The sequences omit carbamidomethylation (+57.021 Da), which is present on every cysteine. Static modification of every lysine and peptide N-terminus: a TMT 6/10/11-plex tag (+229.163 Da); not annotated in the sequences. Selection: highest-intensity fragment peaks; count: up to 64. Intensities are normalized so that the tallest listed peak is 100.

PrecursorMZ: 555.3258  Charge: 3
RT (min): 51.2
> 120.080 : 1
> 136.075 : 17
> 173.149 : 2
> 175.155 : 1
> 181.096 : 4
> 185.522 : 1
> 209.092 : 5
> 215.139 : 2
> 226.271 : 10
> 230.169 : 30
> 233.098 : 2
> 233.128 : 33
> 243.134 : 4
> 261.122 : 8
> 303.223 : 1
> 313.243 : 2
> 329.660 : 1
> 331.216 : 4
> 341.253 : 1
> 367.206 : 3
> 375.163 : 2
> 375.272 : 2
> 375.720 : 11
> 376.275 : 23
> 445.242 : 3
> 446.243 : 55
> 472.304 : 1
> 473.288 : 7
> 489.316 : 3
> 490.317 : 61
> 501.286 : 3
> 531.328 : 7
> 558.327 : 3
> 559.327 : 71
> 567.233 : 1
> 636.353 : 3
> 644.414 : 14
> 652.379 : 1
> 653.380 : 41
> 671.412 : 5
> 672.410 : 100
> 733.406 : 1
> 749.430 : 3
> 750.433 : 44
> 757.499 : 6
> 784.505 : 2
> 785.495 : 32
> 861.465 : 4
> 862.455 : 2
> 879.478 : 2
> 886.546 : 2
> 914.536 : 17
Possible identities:
1. TDLLLEPYNK (99%)
Mods: only the fixed ones; Elemental formula: C71[13C]8H128N14[15N]2O22; Monoisotopic mass: 1662.9598 Da; Source protein: Myosin-9 (MYH9, P35579); Location: 290-299; Species: Homo sapiens; Neutral mass: 1662.956 Da; Stretches of unproven order: none
Matched peaks: 136.075 imm Y | 215.139 int LE-CO | 230.169 intact tag | 233.128 int PY-CO | 243.134 int LE | 261.122 int PY | 303.223 a1 | 331.216 b1 | 367.206 y4-NH3²⁺ | 375.163 int PYN | 375.720 y4²⁺ | 376.275 y1 | 446.243 b2 | 472.304 y2-H2O | 473.288 y2-NH3 | 490.317 y2 | 531.328 a3 | 559.327 b3 | 636.353 y3-NH3 | 644.414 a4 | 653.380 y3 | 672.410 b4 | 733.406 y4-NH3 | 750.433 y4 | 757.499 a5 | 785.495 b5 | 861.465 y5-H2O | 862.455 y5-NH3 | 879.478 y5 | 886.546 a6 | 914.536 b6

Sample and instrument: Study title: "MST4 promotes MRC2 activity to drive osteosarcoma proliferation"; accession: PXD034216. Material from Homo sapiens was analysed. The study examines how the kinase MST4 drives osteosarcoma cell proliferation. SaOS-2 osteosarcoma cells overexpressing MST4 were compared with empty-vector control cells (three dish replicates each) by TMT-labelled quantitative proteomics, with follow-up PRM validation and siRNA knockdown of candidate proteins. Sample conditions: strain: SaOS-2; material: osteosarcoma cells; tmt mix: MST4 overexpression and empty vector control, three replicates each. The protease used was trypsin. The mass spectrometer used was Orbitrap Fusion, with HCD as the fragmentation method.